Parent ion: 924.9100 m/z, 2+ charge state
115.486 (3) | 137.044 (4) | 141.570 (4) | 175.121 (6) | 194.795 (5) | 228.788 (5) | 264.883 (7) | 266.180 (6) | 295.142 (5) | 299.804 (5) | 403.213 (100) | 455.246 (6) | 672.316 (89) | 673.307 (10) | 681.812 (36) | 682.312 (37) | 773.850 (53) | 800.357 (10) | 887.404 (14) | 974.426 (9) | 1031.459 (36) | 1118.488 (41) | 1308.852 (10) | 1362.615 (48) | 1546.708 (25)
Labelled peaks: 175.12 (y1 +R), 403.21 (y3 +PM), 672.32 (y6 +PGD), 887.40 (y8 +SQ), 974.43 (y9 +S), 1031.46 (y10 +G), 1118.49 (y11 +S), 1362.62 (y13 +PF), 681.81 (y13²⁺), 1546.71 (y15 +PS), 773.85 (y15²⁺), 673.31 (y13-NH3²⁺), 682.31 (y13²⁺ iso1)
Putative peptide: SSQPSPFSGSSQPGDPMR, 90%
PTMs: none; Chemical formula: C76H117N23O29S; Calculated mass: 1847.8108 Da; Precursor mass error: -2.9 ppm; Backbone bonds with an ion: 9 of 17; Source protein: AT-rich interactive domain-containing protein 2 (ARID2, Q68CP9); Residues the ladder does not order: S1-Q3, P4-S5, P6-F7, S11-Q12, P13-D15, P16-M17

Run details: Source species: Homo sapiens. These are HCD spectra.